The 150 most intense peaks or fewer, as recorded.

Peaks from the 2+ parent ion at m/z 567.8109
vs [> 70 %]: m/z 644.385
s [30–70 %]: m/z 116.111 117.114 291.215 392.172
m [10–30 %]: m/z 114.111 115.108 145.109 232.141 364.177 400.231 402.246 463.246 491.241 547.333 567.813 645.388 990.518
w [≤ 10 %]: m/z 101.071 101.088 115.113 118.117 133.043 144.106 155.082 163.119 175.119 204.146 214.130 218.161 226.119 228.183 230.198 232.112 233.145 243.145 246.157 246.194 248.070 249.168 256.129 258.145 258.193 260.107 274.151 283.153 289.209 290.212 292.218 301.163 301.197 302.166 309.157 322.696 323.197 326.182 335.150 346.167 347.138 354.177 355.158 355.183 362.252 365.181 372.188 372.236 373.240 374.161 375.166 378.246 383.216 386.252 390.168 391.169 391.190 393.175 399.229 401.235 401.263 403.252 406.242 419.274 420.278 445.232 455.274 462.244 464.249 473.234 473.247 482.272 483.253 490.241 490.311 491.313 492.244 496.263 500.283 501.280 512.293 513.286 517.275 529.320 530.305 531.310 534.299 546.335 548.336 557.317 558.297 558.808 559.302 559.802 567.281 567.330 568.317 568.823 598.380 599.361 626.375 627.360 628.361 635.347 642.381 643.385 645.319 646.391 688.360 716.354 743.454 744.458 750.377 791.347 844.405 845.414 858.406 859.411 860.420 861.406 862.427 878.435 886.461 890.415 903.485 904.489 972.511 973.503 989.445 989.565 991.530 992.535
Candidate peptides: {"[+144.1021]-SC[+57.0215]VPGAQK[+144.1021]": 0.99}
Formula: C42[13C]6H83N13[15N]2O14S
Theoretical neutral mass: 1133.6107 Da
Mass error: -3.0 ppm
Share of listed intensity explained: 81%
Protein's organism: Mus musculus
Residues whose order the peaks leave open: none
Assigned peaks: [(101.07, "immonium Q"), (114.11, "reporter ion"), (115.11, "reporter ion"), (115.11, "reporter ion"), (116.11, "reporter ion"), (117.11, "reporter ion"), (118.12, "reporter ion isotope"), (133.04, "immonium C(cam)"), (145.11, "whole tag"), (155.08, "internal PG"), (204.15, "a1"), (226.12, "internal PGA"), (232.11, "internal C[+57.0215]V-CO"), (232.14, "b1"), (233.15, "b1 isotope"), (260.11, "internal C[+57.0215]V"), (291.22, "y1"), (292.22, "y1 isotope"), (322.70, "y5²⁺"), (323.20, "y5²⁺ isotope"), (354.18, "internal PGAQ"), (355.18, "internal PGAQ isotope"), (364.18, "a2"), (365.18, "a2 isotope"), (374.16, "b2-H2O"), (375.17, "b2-H2O isotope"), (392.17, "b2"), (393.18, "b2 isotope"), (401.26, "y2-H2O"), (402.25, "y2-NH3"), (403.25, "y2-NH3 isotope"), (419.27, "y2"), (420.28, "y2 isotope"), (463.25, "a3"), (464.25, "a3 isotope"), (473.23, "b3-H2O"), (490.31, "y3"), (491.24, "b3"), (491.31, "y3 isotope"), (492.24, "b3 isotope"), (529.32, "y4-H2O"), (530.31, "y4-NH3"), (531.31, "y4-NH3 isotope"), (547.33, "y4"), (548.34, "y4 isotope"), (558.81, "precursor-H2O²⁺"), (559.30, "precursor-NH3²⁺"), (559.80, "precursor-NH3²⁺ isotope"), (567.81, "precursor²⁺"), (568.32, "precursor²⁺ isotope"), (568.82, "precursor²⁺ 2nd isotope"), (627.36, "y5-NH3"), (628.36, "y5-NH3 isotope"), (644.39, "y5"), (645.32, "b5"), (645.39, "y5 isotope"), (646.39, "y5 2nd isotope"), (688.36, "a6"), (716.35, "b6"), (743.45, "y6"), (744.46, "y6 isotope"), (844.41, "b7"), (886.46, "y7-NH3"), (903.49, "y7"), (904.49, "y7 isotope")]

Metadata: Sample species: Mus musculus. Recorded for this sample: material: sperm; itraq mix: Cmtm4 knockout and wild type. The sample was digested using trypsin. MS used: Q Exactive.